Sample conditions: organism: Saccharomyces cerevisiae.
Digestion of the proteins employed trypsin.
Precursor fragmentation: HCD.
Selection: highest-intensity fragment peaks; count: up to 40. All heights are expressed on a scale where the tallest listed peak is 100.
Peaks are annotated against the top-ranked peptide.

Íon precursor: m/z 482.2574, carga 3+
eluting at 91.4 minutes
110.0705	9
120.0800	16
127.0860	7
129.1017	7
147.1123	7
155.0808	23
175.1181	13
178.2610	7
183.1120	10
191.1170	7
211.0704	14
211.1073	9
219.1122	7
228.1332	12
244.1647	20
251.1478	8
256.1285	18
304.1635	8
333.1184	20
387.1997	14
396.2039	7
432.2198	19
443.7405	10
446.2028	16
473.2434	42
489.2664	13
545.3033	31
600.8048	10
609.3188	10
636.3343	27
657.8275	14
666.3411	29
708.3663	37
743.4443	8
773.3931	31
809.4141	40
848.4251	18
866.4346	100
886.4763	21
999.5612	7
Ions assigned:
mz,ion
147.1123,y1
244.1647,y2
489.2664,y5
636.3343,y6
773.3931,y7
387.1997,y7(2+)
886.4763,y8
443.7405,y8(2+)
999.5612,y9
609.3188,y10(2+)
666.3411,y11(2+)
228.1332,b2
446.2028,b3
129.1017,y1-H2O
600.8048,y10-NH3(2+)
657.8275,y11-NH3(2+)
211.1073,b2-NH3
110.0705,H immonium
120.0800,F immonium
Sequence: LNW(diox)ILHFGTSPK
Certainty: fairly high, 90%
Modifications: dioxidation on W3; Molecular formula: C68H101N17O18; Theoretical neutral mass: 1443.7510 Da; Share of listed intensity explained: 39%; Backbone bonds with an ion: 9 of 11; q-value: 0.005; Measured neutral mass: 1443.750 Da; Order not shown by the fragments: G8-S10